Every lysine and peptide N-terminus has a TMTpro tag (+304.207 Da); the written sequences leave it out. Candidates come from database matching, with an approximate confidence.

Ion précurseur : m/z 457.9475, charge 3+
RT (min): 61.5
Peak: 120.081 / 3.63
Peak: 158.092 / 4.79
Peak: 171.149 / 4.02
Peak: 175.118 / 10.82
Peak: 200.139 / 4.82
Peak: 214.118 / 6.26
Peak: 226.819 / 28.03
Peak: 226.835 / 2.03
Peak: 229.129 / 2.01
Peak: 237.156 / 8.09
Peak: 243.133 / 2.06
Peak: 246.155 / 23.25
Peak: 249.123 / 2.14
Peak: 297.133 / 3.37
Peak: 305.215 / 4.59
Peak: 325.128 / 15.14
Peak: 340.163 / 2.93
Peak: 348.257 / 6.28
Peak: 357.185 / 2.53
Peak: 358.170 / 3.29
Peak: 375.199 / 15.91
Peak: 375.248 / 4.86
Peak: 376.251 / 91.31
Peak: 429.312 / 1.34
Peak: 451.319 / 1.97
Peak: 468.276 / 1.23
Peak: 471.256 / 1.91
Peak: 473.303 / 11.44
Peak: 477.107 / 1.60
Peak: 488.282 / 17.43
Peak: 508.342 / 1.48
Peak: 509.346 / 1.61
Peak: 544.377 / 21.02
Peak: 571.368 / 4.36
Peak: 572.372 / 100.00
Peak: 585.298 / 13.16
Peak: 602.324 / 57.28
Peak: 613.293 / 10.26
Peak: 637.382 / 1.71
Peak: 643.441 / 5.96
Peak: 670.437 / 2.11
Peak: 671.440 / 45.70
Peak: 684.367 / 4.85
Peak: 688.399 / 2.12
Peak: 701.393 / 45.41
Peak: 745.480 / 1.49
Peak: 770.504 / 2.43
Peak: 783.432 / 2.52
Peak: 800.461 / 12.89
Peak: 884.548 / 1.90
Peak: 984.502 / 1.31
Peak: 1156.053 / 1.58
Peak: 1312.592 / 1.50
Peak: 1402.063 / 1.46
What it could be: {"APVVVNIEAR": "99%"}
Molecular formula: C55[13C]7H107N15[15N]2O17; Precursor error: +0.0 ppm; Taxon: Bdellovibrio bacteriovorus; Neutral mass: 1370.821 Da
Fragment assignments:
158.092	y1-NH3+
175.118	y1+
214.118	internal VN
229.129	y2-NH3+
243.133	internal IE
246.155	y2+
305.215	intact tag
348.257	a1+
357.185	y3-H2O+
358.170	y3-NH3+
375.199	y3+
376.251	b1+
471.256	y4-NH3+
473.303	b2+
488.282	y4+
544.377	a3+
572.372	b3+
585.298	y5-NH3+
602.324	y5+
643.441	a4+
671.440	b4+
684.367	y6-NH3+
701.393	y6+
770.504	b5+
783.432	y7-NH3+
800.461	y7+
884.548	b6+

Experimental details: The analysed material came from Bdellovibrio bacteriovorus HD100. Sample conditions: strain: HD100 and K-12 MG1655; material: cell pellet; genotype: wild type; medium: Ca/HEPES buffer. Protease: trypsin. MS/MS acquired on Orbitrap Fusion Lumos.